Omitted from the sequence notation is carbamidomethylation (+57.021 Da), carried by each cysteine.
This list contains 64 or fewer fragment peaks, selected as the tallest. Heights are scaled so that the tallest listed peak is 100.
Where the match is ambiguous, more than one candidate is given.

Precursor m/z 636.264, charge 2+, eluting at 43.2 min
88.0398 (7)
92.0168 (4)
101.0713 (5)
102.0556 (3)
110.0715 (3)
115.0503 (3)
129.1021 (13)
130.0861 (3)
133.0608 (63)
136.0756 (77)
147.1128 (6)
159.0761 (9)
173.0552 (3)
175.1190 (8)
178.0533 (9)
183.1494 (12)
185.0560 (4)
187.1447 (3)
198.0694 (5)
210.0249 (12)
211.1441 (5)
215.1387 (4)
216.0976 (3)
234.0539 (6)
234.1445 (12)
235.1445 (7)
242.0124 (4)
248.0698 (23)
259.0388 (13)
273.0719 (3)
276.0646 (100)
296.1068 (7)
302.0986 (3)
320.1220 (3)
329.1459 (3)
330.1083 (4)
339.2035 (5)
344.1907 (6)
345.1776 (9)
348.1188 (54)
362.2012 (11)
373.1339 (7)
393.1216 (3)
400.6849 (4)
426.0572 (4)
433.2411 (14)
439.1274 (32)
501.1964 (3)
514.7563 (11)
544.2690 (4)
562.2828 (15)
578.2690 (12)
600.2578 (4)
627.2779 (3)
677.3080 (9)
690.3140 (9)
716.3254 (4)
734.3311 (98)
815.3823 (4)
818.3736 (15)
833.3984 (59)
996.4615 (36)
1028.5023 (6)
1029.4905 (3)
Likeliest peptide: DCYVGDEAQSK
Assignment confidence: 0.99
Modified residues: only the fixed ones
Explained intensity: 64%
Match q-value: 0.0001
Protein match: Actin, larval muscle (Act79B, P02574)
Organism: Drosophila melanogaster
Order taken from the database: D1-C2
Fragment annotation: 276.0646 [b(2)]; 734.3311 [y(7)]; 136.0756 [imm Y]; 833.3984 [y(8)]; 996.4615 [y(9)]; 439.1274 [b(3)]; 248.0698 [a(2)]; 562.2828 [y(5)]; 433.2411 [y(4)]; 129.1021 [y(1)-H2O]; 234.1445 [y(2)]; 362.2012 [y(3)]; 677.3080 [y(6)]; 345.1776 [y(3)-NH3]; 373.1339 [internal GDEA]; 88.0398 [a(1)]; 344.1907 [y(3)-H2O]; 147.1128 [y(1)]; 101.0713 [imm Q]; 544.2690 [y(5)-H2O]; 815.3823 [y(8)-H2O]; 716.3254 [y(7)-H2O]; 173.0552 [internal GD]; 302.0986 [internal GDE]; 329.1459 [internal EAQ]; 102.0556 [imm E]; 130.0861 [y(1)-NH3]; 216.0976 [internal QS]

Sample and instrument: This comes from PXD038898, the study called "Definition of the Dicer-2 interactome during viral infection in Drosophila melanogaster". Sample: Drosophila melanogaster. The digest was prepared with trypsin. Measured on Q Exactive.